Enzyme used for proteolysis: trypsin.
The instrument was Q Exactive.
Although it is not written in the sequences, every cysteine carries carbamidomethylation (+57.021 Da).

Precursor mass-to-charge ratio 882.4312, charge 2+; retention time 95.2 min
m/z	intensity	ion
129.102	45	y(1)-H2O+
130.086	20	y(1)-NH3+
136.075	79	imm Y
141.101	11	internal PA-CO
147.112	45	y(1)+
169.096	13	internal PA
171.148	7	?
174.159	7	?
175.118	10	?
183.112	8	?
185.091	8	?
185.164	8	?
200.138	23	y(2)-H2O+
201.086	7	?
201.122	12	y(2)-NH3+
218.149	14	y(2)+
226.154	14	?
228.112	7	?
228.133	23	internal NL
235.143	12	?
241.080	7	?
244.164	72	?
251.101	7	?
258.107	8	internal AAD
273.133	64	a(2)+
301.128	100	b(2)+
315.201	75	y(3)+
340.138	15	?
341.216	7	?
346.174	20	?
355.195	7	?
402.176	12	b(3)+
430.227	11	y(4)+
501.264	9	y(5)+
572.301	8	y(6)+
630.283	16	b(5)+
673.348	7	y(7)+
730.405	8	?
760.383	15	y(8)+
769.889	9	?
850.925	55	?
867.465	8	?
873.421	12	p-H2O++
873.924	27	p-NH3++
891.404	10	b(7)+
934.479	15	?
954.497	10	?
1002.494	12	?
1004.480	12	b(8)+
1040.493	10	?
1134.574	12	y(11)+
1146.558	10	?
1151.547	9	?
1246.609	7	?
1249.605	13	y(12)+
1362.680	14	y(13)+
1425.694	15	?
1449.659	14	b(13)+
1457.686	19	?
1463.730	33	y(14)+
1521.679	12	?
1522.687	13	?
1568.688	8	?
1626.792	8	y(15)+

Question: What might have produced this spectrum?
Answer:
#1 HYTLDFNLSTAADPAK (99%)

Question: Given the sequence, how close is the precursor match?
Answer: Theoretical m/z 882.4336; mass error -2.7 ppm.

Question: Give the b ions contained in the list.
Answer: b2, b3, b5, b7, b8 and b13.